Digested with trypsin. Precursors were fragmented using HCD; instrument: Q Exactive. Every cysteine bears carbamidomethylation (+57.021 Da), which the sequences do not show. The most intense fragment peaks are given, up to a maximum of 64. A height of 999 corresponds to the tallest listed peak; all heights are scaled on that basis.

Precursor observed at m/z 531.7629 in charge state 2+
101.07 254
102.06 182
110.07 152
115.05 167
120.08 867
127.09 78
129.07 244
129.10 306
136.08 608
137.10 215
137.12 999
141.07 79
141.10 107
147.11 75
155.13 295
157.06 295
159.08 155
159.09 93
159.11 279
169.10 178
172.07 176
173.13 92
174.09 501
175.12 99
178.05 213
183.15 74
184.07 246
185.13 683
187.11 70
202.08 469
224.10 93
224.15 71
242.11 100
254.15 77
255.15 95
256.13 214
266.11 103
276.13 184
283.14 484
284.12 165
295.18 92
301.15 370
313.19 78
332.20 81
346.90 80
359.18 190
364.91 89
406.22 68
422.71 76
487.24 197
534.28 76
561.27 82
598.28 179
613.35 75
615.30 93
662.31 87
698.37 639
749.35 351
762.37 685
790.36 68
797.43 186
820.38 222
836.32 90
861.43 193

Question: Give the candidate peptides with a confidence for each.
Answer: NSVFQQGM[Oxidation]K[Label:13C(6)15N(2)]
How sure: 0.99

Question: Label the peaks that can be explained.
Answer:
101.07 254 imm Q
102.06 182 ?
110.07 152 ?
115.05 167 ?
120.08 867 imm F
127.09 78 ?
129.07 244 ?
129.10 306 ?
136.08 608 ?
137.10 215 ?
137.12 999 y1-18
141.07 79 ?
141.10 107 ?
147.11 75 ?
155.13 295 y1
157.06 295 ?
159.08 155 ?
159.09 93 ?
159.11 279 ?
169.10 178 ?
172.07 176 ?
173.13 92 ?
174.09 501 a2
175.12 99 ?
178.05 213 ?
183.15 74 ?
184.07 246 b2-18
185.13 683 ?
187.11 70 ?
202.08 469 b2
224.10 93 ?
224.15 71 ?
242.11 100 ?
254.15 77 ?
255.15 95 ?
256.13 214 ?
266.11 103 ?
276.13 184 ?
283.14 484 b3-18
284.12 165 b3-17
295.18 92 y3-64
301.15 370 b3
313.19 78 ?
332.20 81 ?
346.90 80 ?
359.18 190 y3
364.91 89 ?
406.22 68 ?
422.71 76 y7-17^2
487.24 197 y4
534.28 76 ?
561.27 82 ?
598.28 179 y5-17
613.35 75 ?
615.30 93 y5
662.31 87 ?
698.37 639 y6-64
749.35 351 ?
762.37 685 y6
790.36 68 ?
797.43 186 ?
820.38 222 ?
836.32 90 ?
861.43 193 y7

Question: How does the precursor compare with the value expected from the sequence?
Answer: From the calculated m/z, 531.7600, an error of +5.4 ppm follows.

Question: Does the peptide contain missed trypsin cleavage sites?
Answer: None were missed.

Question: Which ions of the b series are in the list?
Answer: b2 and b3.